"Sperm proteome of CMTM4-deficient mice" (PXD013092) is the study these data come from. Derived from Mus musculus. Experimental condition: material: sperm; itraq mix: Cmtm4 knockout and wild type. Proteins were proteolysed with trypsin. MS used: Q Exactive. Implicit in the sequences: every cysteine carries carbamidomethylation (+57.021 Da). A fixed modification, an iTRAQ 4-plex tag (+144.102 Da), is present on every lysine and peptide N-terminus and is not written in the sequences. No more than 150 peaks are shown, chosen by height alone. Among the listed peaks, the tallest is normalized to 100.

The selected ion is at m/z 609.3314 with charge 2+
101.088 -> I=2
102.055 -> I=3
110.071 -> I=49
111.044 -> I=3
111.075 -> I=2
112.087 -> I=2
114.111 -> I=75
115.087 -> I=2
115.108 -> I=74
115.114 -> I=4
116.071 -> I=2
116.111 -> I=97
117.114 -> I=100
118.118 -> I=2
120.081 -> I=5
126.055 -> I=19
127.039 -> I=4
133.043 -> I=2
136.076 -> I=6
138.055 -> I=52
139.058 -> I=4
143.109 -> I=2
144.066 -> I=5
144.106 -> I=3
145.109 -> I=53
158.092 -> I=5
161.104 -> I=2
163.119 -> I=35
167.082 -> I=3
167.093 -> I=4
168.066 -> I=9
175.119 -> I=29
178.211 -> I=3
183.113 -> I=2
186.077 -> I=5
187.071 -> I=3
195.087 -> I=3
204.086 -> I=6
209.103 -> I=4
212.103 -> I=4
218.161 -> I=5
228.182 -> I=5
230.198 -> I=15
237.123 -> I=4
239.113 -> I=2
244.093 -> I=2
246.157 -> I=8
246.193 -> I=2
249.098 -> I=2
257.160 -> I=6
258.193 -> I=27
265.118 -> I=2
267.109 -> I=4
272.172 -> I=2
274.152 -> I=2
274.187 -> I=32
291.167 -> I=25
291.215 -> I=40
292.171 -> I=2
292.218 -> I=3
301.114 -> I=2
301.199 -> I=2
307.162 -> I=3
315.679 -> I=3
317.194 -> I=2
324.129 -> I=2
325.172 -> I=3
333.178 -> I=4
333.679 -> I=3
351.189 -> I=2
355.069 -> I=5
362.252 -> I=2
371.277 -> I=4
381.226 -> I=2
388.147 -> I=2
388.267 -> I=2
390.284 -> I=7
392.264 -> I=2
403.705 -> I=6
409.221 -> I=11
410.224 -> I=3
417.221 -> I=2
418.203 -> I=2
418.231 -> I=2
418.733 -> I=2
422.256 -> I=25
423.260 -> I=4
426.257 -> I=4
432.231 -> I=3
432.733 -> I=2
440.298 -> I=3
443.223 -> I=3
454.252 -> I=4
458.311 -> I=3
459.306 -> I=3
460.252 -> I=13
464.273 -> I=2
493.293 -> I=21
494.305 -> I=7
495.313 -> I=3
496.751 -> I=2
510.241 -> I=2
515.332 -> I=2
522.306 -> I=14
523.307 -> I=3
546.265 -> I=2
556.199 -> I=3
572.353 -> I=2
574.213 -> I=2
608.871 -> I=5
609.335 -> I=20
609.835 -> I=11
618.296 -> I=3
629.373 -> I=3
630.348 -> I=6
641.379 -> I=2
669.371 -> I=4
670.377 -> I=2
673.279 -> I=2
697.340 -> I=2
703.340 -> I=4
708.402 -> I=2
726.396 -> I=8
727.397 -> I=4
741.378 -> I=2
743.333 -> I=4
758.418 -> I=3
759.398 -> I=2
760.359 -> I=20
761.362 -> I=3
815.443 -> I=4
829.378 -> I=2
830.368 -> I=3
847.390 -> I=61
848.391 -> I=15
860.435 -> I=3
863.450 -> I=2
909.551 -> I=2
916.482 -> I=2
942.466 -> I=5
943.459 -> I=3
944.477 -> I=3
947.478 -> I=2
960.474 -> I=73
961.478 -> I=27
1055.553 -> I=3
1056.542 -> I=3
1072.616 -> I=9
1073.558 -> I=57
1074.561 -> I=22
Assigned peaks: 175.119 -> y1 +R, 274.187 -> y2 +V, 460.252 -> y4 +GE, 703.340 -> y7 +GGE, 760.359 -> y8 +G, 847.390 -> y9 +S, 960.474 -> y10 +I, 258.193 -> b1 +I, 371.277 -> b2 +I, 458.311 -> b3 +S, 515.332 -> b4 +G, 572.353 -> b5 +G, 629.373 -> b6 +G, 758.418 -> b7 +E, 815.443 -> b8 +G, 944.477 -> b9 +E, 158.092 -> y1-NH3, 257.160 -> y2-NH3, 443.223 -> y4-NH3, 743.333 -> y8-NH3, 829.378 -> y9-H2O, 830.368 -> y9-NH3, 942.466 -> y10-H2O, 440.298 -> b3-H2O, 230.198 -> a1, 916.482 -> a9, 609.335 -> precursor++, 244.093 -> int GGE, 301.114 -> int GGGE, 102.055 -> imm E, 112.087 -> imm R-NH3, 145.109 -> intact tag, 114.111 -> tag reporter, 115.108 -> tag reporter, 115.114 -> tag reporter, 116.111 -> tag reporter, 117.114 -> tag reporter, 118.118 -> tag reporter 13C, 609.835 -> precursor++ 13C, 761.362 -> y8 13C, 848.391 -> y9 13C, 961.478 -> y10 13C
Ranking: {"IISGGGEGEVR": "99%"}
Elemental formula: C48[13C]3H88N15[15N]O18
Matched intensity: 55%
Bonds covered: 10 of 10
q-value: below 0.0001
Protein match: Cilia- and flagella-associated protein 52 (Cfap52, Q5F201)
Species: Mus musculus
Precursor neutral mass: 1216.648 Da
Order not shown by the fragments: none